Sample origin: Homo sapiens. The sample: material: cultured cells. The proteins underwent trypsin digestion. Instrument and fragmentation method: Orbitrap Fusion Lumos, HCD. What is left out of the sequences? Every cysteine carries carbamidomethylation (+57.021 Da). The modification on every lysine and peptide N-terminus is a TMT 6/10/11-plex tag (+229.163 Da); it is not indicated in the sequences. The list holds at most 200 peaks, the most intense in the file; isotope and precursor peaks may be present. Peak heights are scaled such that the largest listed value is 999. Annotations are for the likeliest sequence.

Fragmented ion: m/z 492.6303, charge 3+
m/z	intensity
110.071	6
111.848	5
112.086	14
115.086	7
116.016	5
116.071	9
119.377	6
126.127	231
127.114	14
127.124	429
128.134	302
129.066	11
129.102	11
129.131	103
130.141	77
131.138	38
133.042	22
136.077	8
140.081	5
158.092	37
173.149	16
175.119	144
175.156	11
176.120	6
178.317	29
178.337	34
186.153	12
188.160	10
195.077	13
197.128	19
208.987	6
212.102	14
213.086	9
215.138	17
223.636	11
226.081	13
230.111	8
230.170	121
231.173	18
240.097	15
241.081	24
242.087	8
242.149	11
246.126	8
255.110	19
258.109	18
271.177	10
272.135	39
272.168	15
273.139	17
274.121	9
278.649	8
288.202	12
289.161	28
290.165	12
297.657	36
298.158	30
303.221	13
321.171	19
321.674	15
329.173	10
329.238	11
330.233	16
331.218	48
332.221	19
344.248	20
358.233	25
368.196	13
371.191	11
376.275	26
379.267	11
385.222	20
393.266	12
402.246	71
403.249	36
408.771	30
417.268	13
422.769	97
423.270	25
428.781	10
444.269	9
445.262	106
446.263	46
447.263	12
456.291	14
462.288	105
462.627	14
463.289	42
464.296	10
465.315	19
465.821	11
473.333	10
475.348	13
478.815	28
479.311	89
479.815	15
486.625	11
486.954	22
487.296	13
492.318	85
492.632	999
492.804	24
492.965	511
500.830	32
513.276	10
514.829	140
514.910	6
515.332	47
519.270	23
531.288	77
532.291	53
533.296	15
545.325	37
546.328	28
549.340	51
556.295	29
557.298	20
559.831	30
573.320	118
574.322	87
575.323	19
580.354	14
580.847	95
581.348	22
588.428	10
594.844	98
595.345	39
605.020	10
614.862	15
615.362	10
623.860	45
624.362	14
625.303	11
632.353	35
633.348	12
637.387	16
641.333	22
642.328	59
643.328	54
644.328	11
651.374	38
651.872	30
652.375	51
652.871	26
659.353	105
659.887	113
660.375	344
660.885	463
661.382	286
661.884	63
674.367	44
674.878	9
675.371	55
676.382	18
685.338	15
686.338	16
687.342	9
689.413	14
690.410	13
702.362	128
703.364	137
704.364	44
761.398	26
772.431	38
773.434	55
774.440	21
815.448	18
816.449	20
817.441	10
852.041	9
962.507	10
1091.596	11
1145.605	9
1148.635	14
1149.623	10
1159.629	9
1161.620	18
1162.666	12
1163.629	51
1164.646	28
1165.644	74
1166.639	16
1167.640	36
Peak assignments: 492.63 -> p^3, 492.97 -> p^3 iso1, 127.12 -> reporter, 128.13 -> reporter, 126.13 -> reporter, 175.12 -> y1, 514.83 -> b5^2, 230.17 -> cleaved tag, 129.13 -> reporter, 594.84 -> b6^2, 422.77 -> b3^2, 479.31 -> b4^2, 130.14 -> reporter, 515.33 -> b5^2 iso1, 595.35 -> b6^2 iso1, 131.14 -> reporter, 158.09 -> y1-NH3, 632.35 -> y5, 559.83 -> y7^2, 761.40 -> y6, 423.27 -> b3^2 iso1, 358.23 -> b1, 519.27 -> y4, 486.95 -> p-NH3^3, 133.04 -> C(cam) immonium, 231.17 -> cleaved tag iso1, 330.23 -> a1, 479.82 -> b4^2 iso1, 112.09 -> R-NH3 immonium, 288.20 -> y2, 486.63 -> p-H2O^3, 271.18 -> y2-NH3, 176.12 -> y1 iso1
Top hit: QKELACLR [99%]
PTMs: only the fixed ones | Chemical formula: C58[13C]8H116N16[15N]2O17S | Monoisotopic mass: 1474.8696 Da | Error: -0.3 ppm | Backbone bonds with an ion: 7 of 7 | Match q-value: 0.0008 | Protein match: Anillin (ANLN, Q9NQW6) | Species: Homo sapiens | Precursor neutral mass: 1474.869 Da | Order not fixed by the main ion series: none